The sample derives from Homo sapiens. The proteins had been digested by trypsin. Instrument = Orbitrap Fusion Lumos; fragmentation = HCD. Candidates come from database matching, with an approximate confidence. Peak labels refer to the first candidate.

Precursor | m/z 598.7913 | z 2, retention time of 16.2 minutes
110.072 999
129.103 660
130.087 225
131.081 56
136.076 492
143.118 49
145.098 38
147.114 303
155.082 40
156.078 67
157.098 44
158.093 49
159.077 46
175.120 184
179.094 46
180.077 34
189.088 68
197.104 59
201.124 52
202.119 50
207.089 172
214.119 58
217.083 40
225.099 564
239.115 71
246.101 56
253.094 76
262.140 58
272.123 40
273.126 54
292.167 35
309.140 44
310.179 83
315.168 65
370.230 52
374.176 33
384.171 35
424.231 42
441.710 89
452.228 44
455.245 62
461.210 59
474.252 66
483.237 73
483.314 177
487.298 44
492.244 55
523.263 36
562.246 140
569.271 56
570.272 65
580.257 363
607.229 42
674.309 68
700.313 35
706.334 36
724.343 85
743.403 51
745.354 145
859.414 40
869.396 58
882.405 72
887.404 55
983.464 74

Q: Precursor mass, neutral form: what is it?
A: It is 1195.568 Da, since (m/z − 1.00728) × 2 gives that value.

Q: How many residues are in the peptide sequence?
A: The peptide has 11 residues.

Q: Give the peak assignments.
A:
110.072	Imm-H
129.103	y_1-H2O+
130.087	y_1-NH3+
136.076	Imm-Y
147.114	y_1+
157.098	int(GV)
201.124	int(VT)
214.119	b_3+
239.115	int(TH)
262.140	b_6++
292.167	y_2-H2O+
310.179	y_2+
315.168	b_4+
424.231	a_5+
441.710	y_7++
452.228	b_5+
523.263	b_6+
674.309	y_5+
706.334	b_8-H2O+
724.343	b_8+
745.354	y_6+
859.414	a_9+
869.396	b_9-H2O+
882.405	y_7+
887.404	b_9+
983.464	y_8+

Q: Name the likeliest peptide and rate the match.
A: GGVTHANSYYK
Reliability: 99%

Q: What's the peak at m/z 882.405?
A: The peak at m/z 882.405 is y_7+: the last 7 residues (HANSYYK), charge 1+.

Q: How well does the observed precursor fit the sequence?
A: The computed m/z is 598.7884; the error is therefore +4.9 ppm.

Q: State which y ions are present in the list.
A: y1, y2, y5, y6, y7 and y8.

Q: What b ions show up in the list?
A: b3, b4, b5, b6, b8 and b9.